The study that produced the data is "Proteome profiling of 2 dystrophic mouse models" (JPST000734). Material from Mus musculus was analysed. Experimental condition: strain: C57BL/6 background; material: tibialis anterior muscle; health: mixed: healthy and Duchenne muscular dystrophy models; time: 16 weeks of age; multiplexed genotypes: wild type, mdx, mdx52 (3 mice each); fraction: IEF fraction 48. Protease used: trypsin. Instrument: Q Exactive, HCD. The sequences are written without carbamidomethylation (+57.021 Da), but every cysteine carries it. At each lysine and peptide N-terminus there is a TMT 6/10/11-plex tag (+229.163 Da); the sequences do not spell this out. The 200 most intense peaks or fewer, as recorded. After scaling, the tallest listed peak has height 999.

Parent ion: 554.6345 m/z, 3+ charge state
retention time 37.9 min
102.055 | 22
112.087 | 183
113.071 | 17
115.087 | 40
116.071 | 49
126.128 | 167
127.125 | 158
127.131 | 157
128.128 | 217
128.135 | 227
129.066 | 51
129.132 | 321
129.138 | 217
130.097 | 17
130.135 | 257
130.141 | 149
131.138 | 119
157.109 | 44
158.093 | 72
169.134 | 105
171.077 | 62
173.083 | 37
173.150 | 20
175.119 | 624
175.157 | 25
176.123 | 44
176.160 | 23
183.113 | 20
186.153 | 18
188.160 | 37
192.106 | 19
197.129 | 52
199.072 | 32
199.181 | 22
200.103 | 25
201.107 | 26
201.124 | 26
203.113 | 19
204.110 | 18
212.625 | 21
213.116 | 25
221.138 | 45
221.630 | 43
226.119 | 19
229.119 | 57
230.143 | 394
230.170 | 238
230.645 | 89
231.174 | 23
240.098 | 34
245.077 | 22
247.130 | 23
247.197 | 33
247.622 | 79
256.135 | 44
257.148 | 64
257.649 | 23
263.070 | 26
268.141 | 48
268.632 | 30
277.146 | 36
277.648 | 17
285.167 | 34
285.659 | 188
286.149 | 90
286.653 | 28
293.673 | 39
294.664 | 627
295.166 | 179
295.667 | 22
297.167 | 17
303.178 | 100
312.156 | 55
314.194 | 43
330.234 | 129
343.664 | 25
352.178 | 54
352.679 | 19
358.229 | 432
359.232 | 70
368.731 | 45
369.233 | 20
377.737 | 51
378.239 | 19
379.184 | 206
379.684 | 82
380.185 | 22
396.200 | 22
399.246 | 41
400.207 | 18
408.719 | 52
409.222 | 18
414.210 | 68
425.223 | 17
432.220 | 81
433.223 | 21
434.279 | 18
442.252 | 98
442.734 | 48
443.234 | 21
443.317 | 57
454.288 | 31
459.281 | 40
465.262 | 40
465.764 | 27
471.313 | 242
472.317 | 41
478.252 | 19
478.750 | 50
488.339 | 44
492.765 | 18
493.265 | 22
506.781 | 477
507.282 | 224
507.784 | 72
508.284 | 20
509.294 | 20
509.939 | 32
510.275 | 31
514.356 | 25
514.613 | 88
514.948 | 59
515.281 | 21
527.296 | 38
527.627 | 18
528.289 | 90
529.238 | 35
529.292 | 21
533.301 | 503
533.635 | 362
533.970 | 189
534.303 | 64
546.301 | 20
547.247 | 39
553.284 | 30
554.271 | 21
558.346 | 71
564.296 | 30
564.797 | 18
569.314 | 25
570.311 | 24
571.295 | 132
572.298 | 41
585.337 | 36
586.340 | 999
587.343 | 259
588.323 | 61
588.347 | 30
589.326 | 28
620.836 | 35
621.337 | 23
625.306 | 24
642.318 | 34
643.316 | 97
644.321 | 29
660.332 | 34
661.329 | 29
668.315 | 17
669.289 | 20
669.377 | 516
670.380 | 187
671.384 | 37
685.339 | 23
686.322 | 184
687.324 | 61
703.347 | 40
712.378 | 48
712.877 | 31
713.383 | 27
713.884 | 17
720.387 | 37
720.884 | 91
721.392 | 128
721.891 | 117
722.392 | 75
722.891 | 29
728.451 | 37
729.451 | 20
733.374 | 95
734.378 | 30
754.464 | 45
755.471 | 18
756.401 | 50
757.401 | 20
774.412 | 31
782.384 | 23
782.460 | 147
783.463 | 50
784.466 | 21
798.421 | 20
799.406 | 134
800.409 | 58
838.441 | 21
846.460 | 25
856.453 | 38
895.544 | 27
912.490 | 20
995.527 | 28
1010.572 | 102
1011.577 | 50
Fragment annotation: y1 at 175.12, y3 at 459.28, y3^2 at 230.14, y4 at 588.32, y4^2 at 294.66, y5 at 703.35, y5^2 at 352.18, y6^2 at 408.72, y7^2 at 465.26, b1 at 358.23, b2 at 471.31, b3 at 586.34, b4 at 733.37, b5 at 846.46, y1-H2O at 157.11, y1-NH3 at 158.09, y2-NH3 at 314.19, y3-NH3 at 442.25, y3-NH3^2 at 221.63, y4-H2O at 570.31, y4-NH3 at 571.30, y4-H2O^2 at 285.66, y4-NH3^2 at 286.15, y5-H2O at 685.34, y5-NH3 at 686.32, y5-NH3^2 at 343.66, y6-H2O at 798.42, y6-NH3 at 799.41, y6-NH3^2 at 400.21, y7-NH3 at 912.49, b2-NH3 at 454.29, b3-NH3 at 569.31, b4-CH4SO at 669.38, b5-CH4SO at 782.46, b6-CH4SO at 895.54, b7-CH4SO at 1010.57, a1 at 330.23, a2 at 443.32, a3 at 558.35, precursor-CH4SO^3 at 533.30, internal LD-CO at 201.12, internal LD at 229.12, internal DE at 245.08, internal DM[+15.9949] at 263.07, internal QR at 285.17, internal EQR-H2O at 396.20, internal EQR at 414.21, internal DEQR at 529.24, immonium E at 102.06, immonium R-NH3 at 112.09, tag ion at 230.17, reporter at 126.13, reporter at 127.13, reporter at 127.13, reporter at 128.13, reporter at 128.14, reporter at 129.13, reporter at 129.14, reporter at 130.14, reporter at 130.14, reporter at 131.14, y1+i at 176.12, y3^2+i at 230.65, tag ion+i at 231.17, y4-NH3^2+i at 286.65, y4^2+i at 295.17, y4^2+2i at 295.67, y5^2+i at 352.68, b1+i at 359.23, y6^2+i at 409.22, y7^2+i at 465.76, b2+i at 472.32, precursor-CH4SO^3+i at 533.64, precursor-CH4SO^3+2i at 533.97, precursor-CH4SO^3+3i at 534.30, y4-NH3+i at 572.30, b3+i at 587.34, b3+2i at 588.35, y4+i at 589.33, b4-CH4SO+i at 670.38, b4-CH4SO+2i at 671.38, y5-NH3+i at 687.32, b4+i at 734.38, b5-CH4SO+i at 783.46, b5-CH4SO+2i at 784.47, y6-NH3+i at 800.41, b7-CH4SO+i at 1011.58
Best match: QLDM[+15.9949]ILDEQRR
Match confidence: 0.99
Formula: C66[13C]4H121N20[15N]O23S
Explained intensity: 69%
Backbone bonds with an ion: 9 of 10
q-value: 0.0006
Source protein: Protein ERGIC-53 (Lman1, Q9D0F3)
Residues: 359-369
Taxon: Mus musculus
Measured neutral mass: 1660.882 Da
Residues whose order the peaks leave open: Q9-R10